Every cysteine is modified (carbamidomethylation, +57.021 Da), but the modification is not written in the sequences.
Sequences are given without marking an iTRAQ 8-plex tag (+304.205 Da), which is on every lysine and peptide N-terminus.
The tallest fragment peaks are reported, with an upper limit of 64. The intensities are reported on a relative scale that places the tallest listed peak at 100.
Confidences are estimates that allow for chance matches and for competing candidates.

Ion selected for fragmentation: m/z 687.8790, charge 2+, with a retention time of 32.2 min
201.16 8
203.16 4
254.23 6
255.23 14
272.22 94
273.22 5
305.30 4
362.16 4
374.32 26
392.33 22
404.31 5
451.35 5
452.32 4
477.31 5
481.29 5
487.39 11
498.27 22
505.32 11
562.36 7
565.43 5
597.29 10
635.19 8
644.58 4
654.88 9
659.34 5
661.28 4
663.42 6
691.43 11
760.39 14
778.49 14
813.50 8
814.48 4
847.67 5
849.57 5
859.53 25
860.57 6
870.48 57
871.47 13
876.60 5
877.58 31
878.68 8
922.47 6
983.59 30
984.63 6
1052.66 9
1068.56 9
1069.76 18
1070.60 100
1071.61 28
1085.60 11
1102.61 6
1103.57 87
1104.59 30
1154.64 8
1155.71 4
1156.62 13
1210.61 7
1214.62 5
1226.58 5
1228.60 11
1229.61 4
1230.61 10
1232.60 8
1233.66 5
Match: SIGESVPEPR
Confidence: 0.99
Calculated mass: 1373.7457 Da | Explained intensity: 61% | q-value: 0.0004 | Protein match: Mannose-1-phosphate guanylyltransferase catalytic subunit beta (Gmppb, A6I329) | Location: 348-357 | Observed mass: 1373.743 Da
Identified fragments: {"y2+": 272.22, "y4+": 498.27, "y5+": 597.29, "y7+": 813.50, "y8+": 870.48, "y9+": 983.59, "b1+": 392.33, "b2+": 505.32, "b3+": 562.36, "b4+": 691.43, "b5+": 778.49, "b6+": 877.58, "b8+": 1103.57, "y2-H2O+": 254.23, "y2-NH3+": 255.23, "y4-NH3+": 481.29, "b2-H2O+": 487.39, "b5-H2O+": 760.39, "b6-H2O+": 859.53, "b8-H2O+": 1085.60, "a2+": 477.31, "a4+": 663.42, "a6+": 849.57, "y7+ iso1": 814.48, "b6-H2O+ iso1": 860.57, "y8+ iso1": 871.47, "b6+ iso1": 878.68, "y9+ iso1": 984.63, "b8+ iso1": 1104.59}

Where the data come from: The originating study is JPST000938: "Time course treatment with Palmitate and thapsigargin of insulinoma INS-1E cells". The biological source of the sample is Rattus rattus. Sample conditions: material: INS-1E insulinoma cells; strain: INS-1E. The digestion used trypsin. Instrument and fragmentation method: LTQ Orbitrap Velos, CID. Expect fragment mass errors of up to 0.5 m/z.